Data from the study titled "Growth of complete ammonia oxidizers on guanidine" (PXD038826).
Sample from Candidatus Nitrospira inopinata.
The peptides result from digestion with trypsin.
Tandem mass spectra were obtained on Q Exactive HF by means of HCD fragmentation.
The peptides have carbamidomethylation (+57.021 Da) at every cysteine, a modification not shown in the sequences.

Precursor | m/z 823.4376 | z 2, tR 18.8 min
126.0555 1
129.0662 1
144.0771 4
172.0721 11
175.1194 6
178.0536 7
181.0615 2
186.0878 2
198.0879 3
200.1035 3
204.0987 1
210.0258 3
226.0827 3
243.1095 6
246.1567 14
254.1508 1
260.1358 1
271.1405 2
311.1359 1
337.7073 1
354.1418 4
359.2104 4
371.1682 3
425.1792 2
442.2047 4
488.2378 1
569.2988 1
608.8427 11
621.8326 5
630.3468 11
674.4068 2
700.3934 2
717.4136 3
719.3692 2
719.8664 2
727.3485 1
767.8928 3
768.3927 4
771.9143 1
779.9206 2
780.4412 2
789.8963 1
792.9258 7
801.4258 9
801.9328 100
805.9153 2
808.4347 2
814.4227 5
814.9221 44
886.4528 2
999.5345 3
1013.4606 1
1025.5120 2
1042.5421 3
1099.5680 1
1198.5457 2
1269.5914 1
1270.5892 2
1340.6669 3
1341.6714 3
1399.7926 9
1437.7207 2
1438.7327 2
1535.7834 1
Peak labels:
- 814.9221: precursor-NH3^2
- 630.3468: y11^2
- 175.1194: y1
- 621.8326: y11-NH3^2
- 1042.5421: y9-NH3
- 717.4136: y5
- 700.3934: y5-NH3
- 886.4528: y7-NH3
- 254.1508: b3-H2O
- 488.2378: b5
- 569.2988: b6-H2O
Peptide: GTLDTVGVADRK[Carbamyl]QSR (prob. 35%)